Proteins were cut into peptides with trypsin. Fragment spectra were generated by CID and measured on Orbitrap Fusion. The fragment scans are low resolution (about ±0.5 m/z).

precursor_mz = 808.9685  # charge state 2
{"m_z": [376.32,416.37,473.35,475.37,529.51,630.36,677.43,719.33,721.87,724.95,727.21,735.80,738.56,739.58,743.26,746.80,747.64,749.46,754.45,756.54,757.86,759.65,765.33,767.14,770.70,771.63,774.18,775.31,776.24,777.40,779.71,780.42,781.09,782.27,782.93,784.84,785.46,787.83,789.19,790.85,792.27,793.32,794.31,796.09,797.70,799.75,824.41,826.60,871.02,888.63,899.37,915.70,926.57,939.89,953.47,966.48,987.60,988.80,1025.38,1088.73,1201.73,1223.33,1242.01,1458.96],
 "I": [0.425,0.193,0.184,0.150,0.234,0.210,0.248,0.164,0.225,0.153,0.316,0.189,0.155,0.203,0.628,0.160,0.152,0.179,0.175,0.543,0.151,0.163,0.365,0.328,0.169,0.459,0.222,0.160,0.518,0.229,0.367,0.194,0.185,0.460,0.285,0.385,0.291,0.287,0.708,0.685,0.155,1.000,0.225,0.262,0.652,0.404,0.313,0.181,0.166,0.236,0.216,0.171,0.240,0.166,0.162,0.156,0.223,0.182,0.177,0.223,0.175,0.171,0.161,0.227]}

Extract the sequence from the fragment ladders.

From precursor m/z 808.9685 and charge 2+, the neutral mass comes to 1615.922 Da.

y ladder, read from the C-terminal end, beginning with water plus a proton (19.018):
y1 376.32: +357.30 = K(+229.16)
y2 475.37: +99.05 = V
y4 677.43: +202.06 = possibly A + M, or D + S, or T + T (order not shown)
y5 824.41: +146.98 = F
y6 987.60: +163.19 = Y
y7 1088.73: +101.13 = T
y8 1201.73: +113.00 = L/I
MH+ - last y ion: 415.20 = W with the terminal +229.16

b series read N-terminus first; origin at a proton (1.007):
b1 416.37: +415.36 = W with the terminal +229.16
b3 630.36: +213.99 = possibly D + V, or L/I + T (order not shown)
b4 793.32: +162.96 = Y

These steps get as far as [TMT6plex]-WLTYF<gap 202.06>VK[TMT6plex], leaving the gaps open. L is written for L/I.

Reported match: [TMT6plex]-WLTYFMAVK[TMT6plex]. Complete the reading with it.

202.06 Da is MA, whose residues add up to 202.078.
The peptide's calculated mass is 1615.920 Da.

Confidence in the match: very strong
Ion assignments: 376.32 (y1); 416.37 (b1); 475.37 (y2); 529.51 (b2 or y3-17); 630.36 (b3); 677.43 (y4); 793.32 (b4); 794.31 (b4 13C); 799.75 (precursor-18^2); 824.41 (y5); 987.60 (y6); 1088.73 (y7); 1201.73 (y8)